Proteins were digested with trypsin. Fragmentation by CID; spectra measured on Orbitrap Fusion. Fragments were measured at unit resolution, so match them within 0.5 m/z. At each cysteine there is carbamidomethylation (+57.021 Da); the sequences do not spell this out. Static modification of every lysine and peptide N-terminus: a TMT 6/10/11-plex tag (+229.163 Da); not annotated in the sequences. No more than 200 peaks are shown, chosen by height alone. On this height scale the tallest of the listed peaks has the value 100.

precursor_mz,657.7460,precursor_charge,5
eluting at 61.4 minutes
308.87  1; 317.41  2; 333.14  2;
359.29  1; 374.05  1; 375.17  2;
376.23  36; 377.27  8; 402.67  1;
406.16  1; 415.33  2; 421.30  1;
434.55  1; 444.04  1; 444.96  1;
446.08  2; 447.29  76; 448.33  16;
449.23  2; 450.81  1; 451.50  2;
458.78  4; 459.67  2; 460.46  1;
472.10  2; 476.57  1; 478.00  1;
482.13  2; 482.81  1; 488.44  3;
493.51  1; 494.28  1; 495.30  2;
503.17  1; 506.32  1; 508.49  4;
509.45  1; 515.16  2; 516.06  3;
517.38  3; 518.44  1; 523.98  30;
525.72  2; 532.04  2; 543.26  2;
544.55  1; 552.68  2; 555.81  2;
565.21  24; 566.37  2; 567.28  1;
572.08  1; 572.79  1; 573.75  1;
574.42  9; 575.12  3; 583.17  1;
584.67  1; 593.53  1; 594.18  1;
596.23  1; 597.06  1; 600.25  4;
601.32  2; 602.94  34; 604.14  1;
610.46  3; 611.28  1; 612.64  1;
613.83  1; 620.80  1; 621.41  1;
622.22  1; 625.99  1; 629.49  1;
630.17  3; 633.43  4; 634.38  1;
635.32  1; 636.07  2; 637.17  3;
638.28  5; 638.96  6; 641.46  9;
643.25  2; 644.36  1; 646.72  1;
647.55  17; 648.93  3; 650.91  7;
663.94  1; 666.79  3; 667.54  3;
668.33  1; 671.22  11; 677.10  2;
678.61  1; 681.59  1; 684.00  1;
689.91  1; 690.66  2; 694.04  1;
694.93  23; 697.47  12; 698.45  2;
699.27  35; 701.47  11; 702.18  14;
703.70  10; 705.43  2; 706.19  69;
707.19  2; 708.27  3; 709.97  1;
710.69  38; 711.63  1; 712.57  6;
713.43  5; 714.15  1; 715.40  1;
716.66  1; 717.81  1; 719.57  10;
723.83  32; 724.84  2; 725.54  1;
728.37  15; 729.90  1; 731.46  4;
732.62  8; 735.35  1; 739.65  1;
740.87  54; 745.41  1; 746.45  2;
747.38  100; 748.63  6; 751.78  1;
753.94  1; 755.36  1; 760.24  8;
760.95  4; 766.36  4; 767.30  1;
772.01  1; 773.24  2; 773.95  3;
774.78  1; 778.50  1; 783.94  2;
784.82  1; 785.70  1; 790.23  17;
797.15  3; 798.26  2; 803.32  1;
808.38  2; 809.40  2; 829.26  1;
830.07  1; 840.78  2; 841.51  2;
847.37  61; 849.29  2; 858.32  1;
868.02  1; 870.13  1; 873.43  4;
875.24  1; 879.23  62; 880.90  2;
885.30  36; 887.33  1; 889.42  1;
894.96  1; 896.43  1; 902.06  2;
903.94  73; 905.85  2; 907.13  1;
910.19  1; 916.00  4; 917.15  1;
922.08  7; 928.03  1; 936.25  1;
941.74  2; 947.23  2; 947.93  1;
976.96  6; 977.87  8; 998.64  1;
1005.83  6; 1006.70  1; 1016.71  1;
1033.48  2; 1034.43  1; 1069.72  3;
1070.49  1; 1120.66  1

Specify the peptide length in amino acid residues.
Its length is 26 residues.

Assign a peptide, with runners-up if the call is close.
1. SGPFGQLFRPDNFIFGQTGAGNNWAK (99%)

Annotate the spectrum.
y4 747.38 | y2 447.29 | b14++ 903.94 | b13++ 847.37 | y1 376.23 | y8++ 523.98 | y2 iso1 448.33 | y9++ 574.42 | y1 iso1 377.27 | y3 633.43 | y3 iso1 634.38

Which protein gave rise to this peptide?
Tubulin beta-6 chain (TUBB6, Q9BUF5), residues 78 to 103.